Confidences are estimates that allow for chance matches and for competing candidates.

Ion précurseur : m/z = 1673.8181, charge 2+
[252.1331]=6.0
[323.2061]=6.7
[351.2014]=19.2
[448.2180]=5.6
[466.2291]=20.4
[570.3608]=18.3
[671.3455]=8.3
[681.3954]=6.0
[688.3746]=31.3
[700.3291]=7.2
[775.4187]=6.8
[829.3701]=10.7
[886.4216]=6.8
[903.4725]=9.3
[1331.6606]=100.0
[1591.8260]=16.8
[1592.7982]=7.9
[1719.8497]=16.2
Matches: {"TEWTPAPGPVDAYEIQFIPTTEGASPPFTAR": 0.60}
Fragment matches:
y13: 1331.66
y6: 688.37
int. PGPVD: 466.23
int. PGPV: 351.20
y15: 1591.83
y16: 1719.85
y9: 903.47
y6-NH3: 671.35
y7: 775.42
int. PGP: 252.13

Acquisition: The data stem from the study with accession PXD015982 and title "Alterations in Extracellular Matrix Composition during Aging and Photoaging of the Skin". The sample originates from Homo sapiens. The study examines how intrinsic aging and photoaging change the proteomic composition of the human dermal extracellular matrix. Skin from six donors in two groups (likely young and aged) was sampled at the hip, the inner arm (sun-protected) and the forearm (sun-exposed). Each sample was split into sequential cellular, soluble ECM and insoluble ECM fractions, which were analysed separately. Experimental condition: material: skin, hip. Digested with trypsin. Note that the instrument was LTQ Orbitrap Velos.